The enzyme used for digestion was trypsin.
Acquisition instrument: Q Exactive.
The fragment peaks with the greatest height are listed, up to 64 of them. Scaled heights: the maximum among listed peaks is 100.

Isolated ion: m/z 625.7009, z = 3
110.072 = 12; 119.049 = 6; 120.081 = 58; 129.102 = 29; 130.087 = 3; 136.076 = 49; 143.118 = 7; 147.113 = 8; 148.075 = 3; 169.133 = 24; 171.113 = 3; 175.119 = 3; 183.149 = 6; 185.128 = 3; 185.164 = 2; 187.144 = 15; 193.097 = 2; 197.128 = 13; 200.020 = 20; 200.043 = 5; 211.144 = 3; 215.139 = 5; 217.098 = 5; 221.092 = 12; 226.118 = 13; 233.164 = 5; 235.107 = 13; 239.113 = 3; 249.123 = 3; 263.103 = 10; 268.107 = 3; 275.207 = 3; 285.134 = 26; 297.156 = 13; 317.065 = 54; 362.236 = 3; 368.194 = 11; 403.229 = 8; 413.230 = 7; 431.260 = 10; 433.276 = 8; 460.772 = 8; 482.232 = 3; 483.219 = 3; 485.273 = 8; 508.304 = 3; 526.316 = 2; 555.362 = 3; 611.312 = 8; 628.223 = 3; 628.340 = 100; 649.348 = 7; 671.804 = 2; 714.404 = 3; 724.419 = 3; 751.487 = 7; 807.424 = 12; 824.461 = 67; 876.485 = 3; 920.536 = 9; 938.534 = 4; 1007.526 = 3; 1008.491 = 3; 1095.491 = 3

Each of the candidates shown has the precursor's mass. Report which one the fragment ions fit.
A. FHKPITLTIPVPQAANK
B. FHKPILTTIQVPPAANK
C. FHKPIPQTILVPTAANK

A, sequence FHKPITLTIPVPQAANK.

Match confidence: 0.99
Matched peaks: 110.072 imm H; 120.081 imm F; 129.102 y1-H2O; 130.087 y1-NH3; 147.113 y1; 169.133 internal PV-CO; 183.149 internal PI-CO; 187.144 internal IT-CO; 197.128 internal PV; 211.144 internal PI; 215.139 internal IT; 226.118 internal PQ; 285.134 b2; 297.156 internal PQA; 368.194 internal PQAA; 403.229 y4; 413.230 b3; 460.772 b8-H2O²⁺; 482.232 internal PQAAN; 526.316 b9²⁺; 611.312 y6-NH3; 628.340 y6; 724.419 b6; 807.424 y8-NH3; 824.461 y8; 920.536 b8-H2O; 938.534 b8